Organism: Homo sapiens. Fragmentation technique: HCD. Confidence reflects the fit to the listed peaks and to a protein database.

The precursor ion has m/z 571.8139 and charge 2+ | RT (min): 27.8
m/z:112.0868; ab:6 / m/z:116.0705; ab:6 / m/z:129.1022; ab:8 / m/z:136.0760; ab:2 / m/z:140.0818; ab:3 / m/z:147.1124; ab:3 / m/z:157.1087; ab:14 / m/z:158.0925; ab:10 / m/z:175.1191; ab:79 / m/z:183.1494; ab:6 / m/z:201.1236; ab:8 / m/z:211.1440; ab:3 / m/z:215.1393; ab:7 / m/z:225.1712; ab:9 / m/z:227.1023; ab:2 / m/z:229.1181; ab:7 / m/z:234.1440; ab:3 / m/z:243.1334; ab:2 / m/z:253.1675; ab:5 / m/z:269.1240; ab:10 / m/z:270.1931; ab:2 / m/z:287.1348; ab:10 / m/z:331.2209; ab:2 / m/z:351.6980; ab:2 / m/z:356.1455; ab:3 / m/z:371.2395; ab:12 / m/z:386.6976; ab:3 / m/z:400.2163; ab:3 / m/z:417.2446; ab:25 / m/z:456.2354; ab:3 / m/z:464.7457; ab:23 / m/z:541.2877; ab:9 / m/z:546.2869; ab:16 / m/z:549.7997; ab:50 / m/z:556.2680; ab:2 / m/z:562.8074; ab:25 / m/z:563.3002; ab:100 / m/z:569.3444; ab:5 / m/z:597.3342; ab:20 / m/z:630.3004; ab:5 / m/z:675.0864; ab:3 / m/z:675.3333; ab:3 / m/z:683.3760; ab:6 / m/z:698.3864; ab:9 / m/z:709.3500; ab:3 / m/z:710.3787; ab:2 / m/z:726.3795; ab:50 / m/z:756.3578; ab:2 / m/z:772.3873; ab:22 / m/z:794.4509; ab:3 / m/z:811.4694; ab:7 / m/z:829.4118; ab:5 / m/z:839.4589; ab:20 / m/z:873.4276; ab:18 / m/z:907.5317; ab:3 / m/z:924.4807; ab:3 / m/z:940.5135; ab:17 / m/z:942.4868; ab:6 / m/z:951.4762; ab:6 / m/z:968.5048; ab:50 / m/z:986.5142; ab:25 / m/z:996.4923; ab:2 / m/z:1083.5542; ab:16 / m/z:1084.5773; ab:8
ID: RLTPEEIER (0.90); else RLTPEELER (0.10)
I/L variants: identical fragment masses.
Formula: C48H83N15O17; Monoisotopic mass: 1141.6091 Da; Mass error: +3.6 ppm; Bonds covered: 8 of 8; Precursor neutral mass: 1141.613 Da
Identified fragments (first sequence): 175.1191 y1, 417.2446 y3, 546.2869 y4, 675.3333 y5, 772.3873 y6, 386.6976 y6 2+, 873.4276 y7, 986.5142 y8, 270.1931 b2, 371.2395 b3, 597.3342 b5, 726.3795 b6, 839.4589 b7, 968.5048 b8, 157.1087 y1-H2O, 158.0925 y1-NH3, 287.1348 y2-NH3, 400.2163 y3-NH3, 253.1675 b2-NH3, 709.3500 b6-NH3, 951.4762 b8-NH3, 569.3444 a5, 698.3864 a6, 811.4694 a7, 940.5135 a8, 562.8074 precursor-H2O 2+, 563.3002 precursor-NH3 2+, 215.1393 int(LT), 227.1023 int(PE), 243.1334 int(EI), 356.1455 int(PEE), 112.0868 R-NH3 immonium